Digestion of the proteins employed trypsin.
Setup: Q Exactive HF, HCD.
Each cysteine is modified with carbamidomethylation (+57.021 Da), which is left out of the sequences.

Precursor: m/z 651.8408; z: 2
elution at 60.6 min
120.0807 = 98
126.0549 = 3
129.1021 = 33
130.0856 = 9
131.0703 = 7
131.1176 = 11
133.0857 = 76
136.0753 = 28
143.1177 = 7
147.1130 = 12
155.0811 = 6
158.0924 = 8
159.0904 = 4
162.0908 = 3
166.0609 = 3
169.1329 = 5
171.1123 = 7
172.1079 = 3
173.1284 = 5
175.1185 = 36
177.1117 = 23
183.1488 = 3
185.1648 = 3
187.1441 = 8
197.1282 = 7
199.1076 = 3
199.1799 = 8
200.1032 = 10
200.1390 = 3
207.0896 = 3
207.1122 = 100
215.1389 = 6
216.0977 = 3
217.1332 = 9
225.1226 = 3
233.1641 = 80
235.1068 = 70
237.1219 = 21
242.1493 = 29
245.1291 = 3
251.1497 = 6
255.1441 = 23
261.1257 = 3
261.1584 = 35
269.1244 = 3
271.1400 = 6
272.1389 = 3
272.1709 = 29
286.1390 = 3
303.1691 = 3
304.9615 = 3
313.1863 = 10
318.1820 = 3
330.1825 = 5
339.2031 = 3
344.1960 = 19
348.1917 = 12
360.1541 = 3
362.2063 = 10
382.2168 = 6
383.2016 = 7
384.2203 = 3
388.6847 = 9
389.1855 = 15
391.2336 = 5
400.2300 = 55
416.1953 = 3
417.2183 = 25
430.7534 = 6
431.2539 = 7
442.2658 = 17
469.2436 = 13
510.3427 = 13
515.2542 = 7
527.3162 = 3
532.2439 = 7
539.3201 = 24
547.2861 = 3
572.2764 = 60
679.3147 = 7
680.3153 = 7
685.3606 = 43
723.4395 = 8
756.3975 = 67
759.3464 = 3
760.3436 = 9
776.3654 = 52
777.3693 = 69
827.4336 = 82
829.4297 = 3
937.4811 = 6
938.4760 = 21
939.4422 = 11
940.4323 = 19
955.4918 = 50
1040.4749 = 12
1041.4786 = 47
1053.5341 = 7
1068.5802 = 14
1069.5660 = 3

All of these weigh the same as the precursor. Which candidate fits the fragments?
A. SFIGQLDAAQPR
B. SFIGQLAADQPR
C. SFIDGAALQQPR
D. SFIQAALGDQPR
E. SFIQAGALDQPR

D; SFIQAALGDQPR. Count of matched b and y ions: 7 for A, 8 for B, 7 for C, 13 for D and 11 for E.

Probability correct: 99%
Peak labels: y_1 = 175.1185, y_2 = 272.1709, y_3 = 400.2300, y_4 = 515.2542, y_5 = 572.2764, y_6 = 685.3606, y_7 = 756.3975, y_8 = 827.4336, y_9 = 955.4918, y_10 = 1068.5802, b_2 = 235.1068, b_3 = 348.1917, b_5 = 547.2861, y_1-17 = 158.0924, y_2-17 = 255.1441, y_3-18 = 382.2168, y_3-17 = 383.2016, y_9-18 = 937.4811, y_9-18^2 = 469.2436, b_3-18 = 330.1825, a_2 = 207.1122, internal LG-28 = 143.1177, internal LG = 171.1123, internal QA-28 = 172.1079, internal QA = 200.1032, internal FI-28 = 233.1641, internal IQ = 242.1493, internal FI = 261.1584, internal QAA = 271.1400, internal LGD = 286.1390, internal IQA = 313.1863, internal IQAA = 384.2203, imm(F) = 120.0807